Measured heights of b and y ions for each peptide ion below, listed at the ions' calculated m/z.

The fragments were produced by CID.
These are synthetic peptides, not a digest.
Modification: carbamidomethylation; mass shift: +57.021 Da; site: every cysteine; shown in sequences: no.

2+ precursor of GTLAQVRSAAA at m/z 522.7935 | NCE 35
159.076|2 <b2>
161.092|8 <y2>
272.160|4 <b3>
319.161|5 <y4>
343.198|14 <b4>
351.698|2 <y7++>
363.716|2 <b7++>
387.217|4 <y8++>
407.233|3 <b8++>
442.751|31 <b9++>
443.759|17 <y9++>
471.256|60 <b5>
475.262|34 <y5>
478.270|100 <b10++>
494.283|21 <y10++>
570.325|17 <b6>
574.331|32 <y6>
702.389|34 <y7>
726.426|18 <b7>
773.426|24 <y8>
813.458|4 <b8>
884.495|51 <b9>
886.510|5 <y9>
955.532|2 <b10>

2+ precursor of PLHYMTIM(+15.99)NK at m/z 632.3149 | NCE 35
211.144|1 <b2>
261.156|4 <y2>
348.203|10 <b3>
408.191|5 <y3>
428.723|15 <b7++>
502.241|1 <b8++>
511.266|8 <b4>
521.275|4 <y4>
527.246|100 <y8++>
559.262|2 <b9++>
583.788|8 <y9++>
622.323|20 <y5>
642.307|4 <b5>
743.354|4 <b6>
753.363|19 <y6>
856.439|6 <b7>
916.427|38 <y7>
1003.474|7 <b8>
1053.486|15 <y8>
1117.517|4 <b9>

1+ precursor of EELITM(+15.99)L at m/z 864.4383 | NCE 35
259.092|2 <b2>
279.137|11 <y2>
372.177|7 <b3>
380.185|100 <y3>
485.261|6 <b4>
493.269|29 <y4>
586.308|22 <b5>
606.353|38 <y5>
733.344|78 <b6>
735.396|1 <y6>

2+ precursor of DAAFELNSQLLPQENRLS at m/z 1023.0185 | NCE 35
489.278|3 <y4>
618.321|2 <y5>
647.304|2 <b6>
761.346|1 <b7>
843.432|100 <y7>
848.378|2 <b8>
894.468|2 <y15++>
913.955|2 <b16++>
956.516|19 <y8>
970.497|13 <b17++>
976.437|3 <b9>
1069.600|6 <y9>
1089.521|15 <b10>
1197.659|2 <y10>
1202.605|42 <b11>
1284.691|3 <y11>
1398.734|3 <y12>
1427.717|1 <b13>
1511.818|1 <y13>
1556.759|1 <b14>

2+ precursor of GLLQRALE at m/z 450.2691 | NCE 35
148.060|34 <y1>
171.113|10 <b2>
261.145|20 <y2>
284.197|15 <b3>
320.200|4 <b6++>
332.182|5 <y3>
365.216|87 <y6++>
376.742|58 <b7++>
412.255|7 <b4>
421.758|5 <y7++>
488.283|24 <y4>
568.357|12 <b5>
616.341|43 <y5>
639.394|31 <b6>
729.425|29 <y6>
752.478|100 <b7>

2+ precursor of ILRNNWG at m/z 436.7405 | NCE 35
227.175|11 <b2>
262.119|11 <y2>
380.198|2 <y6++>
383.277|5 <b3>
399.224|100 <b6++>
497.319|4 <b4>
611.362|21 <b5>
646.306|32 <y5>
759.390|7 <y6>

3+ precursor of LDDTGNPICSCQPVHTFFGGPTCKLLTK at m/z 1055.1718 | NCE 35
445.193|1 <b4>
474.329|1 <y4>
611.337|2 <y11++>
616.257|7 <b6>
684.871|1 <y12++>
713.310|2 <b7>
735.395|2 <y13++>
762.454|1 <y6>
803.924|3 <y14++>
826.394|3 <b8>
853.458|1 <y15++>
898.391|1 <b16++>
901.985|20 <y16++>
960.555|3 <y8>
966.014|5 <y17++>
971.925|2 <b17++>
986.425|3 <b9>
1017.576|5 <y9>
1046.029|4 <y18++>
1074.598|5 <y10>
1089.545|22 <y19++>
1151.007|3 <b21++>
1169.561|35 <y20++>
1201.531|3 <b22++>
1221.666|5 <y11>
1226.103|2 <y21++>
1274.629|100 <y22++>
1281.546|2 <b23++>
1331.651|8 <y23++>
1345.593|2 <b24++>
1360.161|10 <y24++>
1361.546|13 <b12>
1368.734|3 <y12>
1402.135|1 <b25++>
1410.685|2 <y25++>
1458.599|3 <b13>
1468.199|2 <y26++>
1469.782|3 <y13>

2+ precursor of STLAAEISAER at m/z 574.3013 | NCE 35
175.119|6 <y1>
189.087|3 <b2>
288.161|2 <y5++>
302.171|10 <b3>
304.162|35 <y2>
373.208|29 <b4>
375.199|91 <y3>
388.201|2 <y7++>
423.719|3 <y8++>
444.245|35 <b5>
462.231|100 <y4>
480.261|43 <y9++>
686.372|48 <b7>
704.357|83 <y6>
773.404|64 <b8>
775.394|87 <y7>
844.441|57 <b9>
846.432|62 <y8>
959.516|25 <y9>
973.484|11 <b10>

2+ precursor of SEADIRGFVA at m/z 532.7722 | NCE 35
189.123|9 <y2>
217.082|13 <b2>
288.119|5 <b3>
393.213|3 <y4>
403.146|8 <b4>
424.735|5 <y8++>
438.714|11 <b8++>
488.248|100 <b9++>
489.256|38 <y9++>
516.230|6 <b5>
549.314|7 <y5>
662.398|6 <y6>
672.331|8 <b6>
777.425|7 <y7>
848.462|30 <y8>
876.421|16 <b8>
975.489|2 <b9>